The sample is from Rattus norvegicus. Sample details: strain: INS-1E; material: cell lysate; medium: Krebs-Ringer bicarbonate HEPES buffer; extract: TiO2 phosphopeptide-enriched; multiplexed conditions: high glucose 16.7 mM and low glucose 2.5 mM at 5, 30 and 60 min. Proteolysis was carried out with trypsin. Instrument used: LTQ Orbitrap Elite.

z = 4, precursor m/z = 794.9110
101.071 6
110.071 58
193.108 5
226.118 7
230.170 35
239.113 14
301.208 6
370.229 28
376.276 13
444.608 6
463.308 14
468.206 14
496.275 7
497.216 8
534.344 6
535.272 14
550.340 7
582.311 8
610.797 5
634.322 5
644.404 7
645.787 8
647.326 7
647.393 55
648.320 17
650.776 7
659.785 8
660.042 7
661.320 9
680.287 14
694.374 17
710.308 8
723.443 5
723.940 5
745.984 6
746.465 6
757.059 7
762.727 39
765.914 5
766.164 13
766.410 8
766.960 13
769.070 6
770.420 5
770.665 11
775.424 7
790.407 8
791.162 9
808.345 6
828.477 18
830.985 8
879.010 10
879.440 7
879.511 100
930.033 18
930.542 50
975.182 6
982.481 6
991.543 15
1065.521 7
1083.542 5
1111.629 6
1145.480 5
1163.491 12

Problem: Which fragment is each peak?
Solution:
ion	m/z
y1 +K[TMT6plex]	376.276
y2 +S	463.308
y3 +S	550.340
y4 +P	647.393
y5 +V	746.465
y7 +PS	930.542
y8^2 +K[TMT6plex]	644.404
y10^2 +SA	723.443
y11^2 +S	766.960
y12^2 +Q	830.985
y13^2 +P	879.511
y14^2 +T	930.033
b1 +[TMT6plex]-A	301.208
b2 +S[Phospho]	468.206
b4 +PD	680.287
b5 +Q	808.345
b10^2	659.785
b11^2 +T	710.308
b2-H3PO4	370.229
b4-H3PO4	582.311
b8-H3PO4	982.481
b9-H2O	1163.491
b10-H3PO4^2	610.797
b10-H2O^2	650.776
b11-H3PO4^2	661.320
prec-H3PO4^4	770.420
prec-H2O^4	790.407
internal PQ	226.118
internal TH	239.113
internal PQSSAK[TMT6plex]	828.477
immonium Q	101.071
immonium H	110.071
cleaved tag	230.170
y10^2 13C	723.940
prec-H3PO4^4 13C	770.665

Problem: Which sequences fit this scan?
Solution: [TMT6plex]-AS[Phospho]PDQNASTHTPQSSAK[TMT6plex]PSVPSSK[TMT6plex]
Reliability: 0.99

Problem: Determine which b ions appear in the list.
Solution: b1, b2, b4, b5, b10 and b11.